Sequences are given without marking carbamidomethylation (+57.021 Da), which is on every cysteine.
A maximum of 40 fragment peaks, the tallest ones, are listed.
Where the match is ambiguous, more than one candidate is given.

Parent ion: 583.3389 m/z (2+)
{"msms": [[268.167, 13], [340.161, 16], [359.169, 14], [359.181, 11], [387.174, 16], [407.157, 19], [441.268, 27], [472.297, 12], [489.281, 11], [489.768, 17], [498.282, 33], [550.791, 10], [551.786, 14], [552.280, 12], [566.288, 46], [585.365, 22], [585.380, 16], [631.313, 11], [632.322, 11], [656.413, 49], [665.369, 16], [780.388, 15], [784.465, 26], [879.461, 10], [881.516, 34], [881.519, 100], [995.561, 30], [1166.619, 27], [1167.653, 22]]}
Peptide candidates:
1) AVNPQAITVPR	99%
PTMs: none
Elemental formula: C51H88N16O15
Calculated mass: 1164.6615 Da
Precursor mass error: +1.5 ppm
Intensity explained: 52%
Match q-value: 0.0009
Measured neutral mass: 1164.663 Da
Explained peaks:
340.161	internal-NPQ
441.268	y8^2+
472.297	y4
489.281	y9-H2O^2+
489.768	y9-NH3^2+
498.282	y9^2+
585.365	y5
656.413	y6
784.465	y7
881.519	y8
995.561	y9

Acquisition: Peptides were generated by digestion with trypsin. The experiment used timsTOF HT as its mass spectrometer.